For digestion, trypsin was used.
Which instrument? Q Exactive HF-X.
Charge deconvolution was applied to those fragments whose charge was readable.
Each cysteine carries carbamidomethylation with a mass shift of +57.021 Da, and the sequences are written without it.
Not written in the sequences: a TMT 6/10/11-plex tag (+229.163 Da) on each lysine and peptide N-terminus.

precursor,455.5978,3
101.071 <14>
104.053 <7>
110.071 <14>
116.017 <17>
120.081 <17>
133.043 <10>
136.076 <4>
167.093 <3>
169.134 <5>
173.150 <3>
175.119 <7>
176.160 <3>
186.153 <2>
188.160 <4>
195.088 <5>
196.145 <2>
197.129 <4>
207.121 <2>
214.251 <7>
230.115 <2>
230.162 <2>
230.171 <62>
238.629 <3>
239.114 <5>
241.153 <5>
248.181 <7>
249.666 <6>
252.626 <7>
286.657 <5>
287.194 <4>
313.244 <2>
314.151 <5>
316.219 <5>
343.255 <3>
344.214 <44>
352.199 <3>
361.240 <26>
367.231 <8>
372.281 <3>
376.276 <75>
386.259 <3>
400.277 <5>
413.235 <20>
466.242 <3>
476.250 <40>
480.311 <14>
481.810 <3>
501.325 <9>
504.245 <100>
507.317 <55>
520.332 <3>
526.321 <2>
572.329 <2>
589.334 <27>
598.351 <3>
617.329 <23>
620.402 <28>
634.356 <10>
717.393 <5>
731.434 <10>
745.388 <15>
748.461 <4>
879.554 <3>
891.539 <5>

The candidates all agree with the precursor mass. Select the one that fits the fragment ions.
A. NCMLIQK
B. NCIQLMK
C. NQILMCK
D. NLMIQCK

B
Matched b and y ions by option: 3 for A, 8 for B, 2 for C and 2 for D.

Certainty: 99%
Peaks accounted for:
  101.071 imm Q
  104.053 imm M
  133.043 imm C(cam)
  230.171 intact tag
  316.219 a1
  344.214 b1
  376.276 y1
  476.250 a2
  504.245 b2
  507.317 y2
  589.334 a3
  617.329 b3
  620.402 y3
  717.393 a4
  731.434 y4-NH3
  745.388 b4
  748.461 y4